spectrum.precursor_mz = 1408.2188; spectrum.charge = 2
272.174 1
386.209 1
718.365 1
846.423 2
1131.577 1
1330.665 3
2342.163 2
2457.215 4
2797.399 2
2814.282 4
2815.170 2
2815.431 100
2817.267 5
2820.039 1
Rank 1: FIVNGSN(deam)INQEIPGSLTLAQFNANPR 0.25; else FIVNGSNIN(deam)QEIPGSLTLAQFNANPR 0.25; else FIVNGSNINQ(deam)EIPGSLTLAQFNANPR 0.15; else FIVN(deam)GSNINQEIPGSLTLAQFNANPR 0.15
The peaks do not settle the modification site.
Protein match: TonB dependent receptor (CCNA_03615, A0A0H3CDK2)
Fragment annotation (best match): 272.174: y2+, 386.209: y3+, 718.365: y6+, 846.423: b8+, 1131.577: y10+, 1330.665: b12+, 2342.163: y22+, 2815.431: precursor+

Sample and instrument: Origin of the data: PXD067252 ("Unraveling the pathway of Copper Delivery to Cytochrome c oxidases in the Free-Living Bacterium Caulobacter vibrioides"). Source species: Caulobacter vibrioides NA1000. Experimental condition: strain: NA1000; material: whole cells. Digestion: trypsin. The peptides were measured on timsTOF Pro.